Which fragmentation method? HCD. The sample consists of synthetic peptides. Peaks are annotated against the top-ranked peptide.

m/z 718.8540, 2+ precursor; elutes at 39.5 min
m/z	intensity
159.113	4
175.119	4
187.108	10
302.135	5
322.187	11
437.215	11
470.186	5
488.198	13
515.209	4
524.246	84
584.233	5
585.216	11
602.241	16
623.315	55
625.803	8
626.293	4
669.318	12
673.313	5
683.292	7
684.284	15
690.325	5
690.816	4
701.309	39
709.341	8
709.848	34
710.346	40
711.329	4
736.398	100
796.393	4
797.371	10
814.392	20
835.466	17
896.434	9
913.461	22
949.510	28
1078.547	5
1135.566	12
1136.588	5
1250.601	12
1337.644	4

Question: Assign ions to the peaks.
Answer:
* 159.113 = a2
* 175.119 = y1
* 187.108 = b2
* 302.135 = b3
* 322.187 = y2
* 437.215 = y3
* 470.186 = b5-18
* 488.198 = b5
* 524.246 = y4
* 584.233 = b6-18
* 585.216 = b6-17
* 602.241 = b6
* 623.315 = y5
* 625.803 = y11^2
* 669.318 = y12^2
* 673.313 = a7
* 683.292 = b7-18
* 684.284 = b7-17
* 701.309 = b7
* 709.848 = prec-18^2
* 710.346 = prec-17^2
* 736.398 = y6
* 797.371 = b8-17
* 814.392 = b8
* 835.466 = y7
* 896.434 = b9-17
* 913.461 = b9
* 949.510 = y8
* 1078.547 = y9
* 1135.566 = y10
* 1250.601 = y11
* 1337.644 = y12

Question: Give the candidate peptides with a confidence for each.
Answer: VSDGENVLVSDFR
Assignment confidence: 0.99
Other candidates: none in contention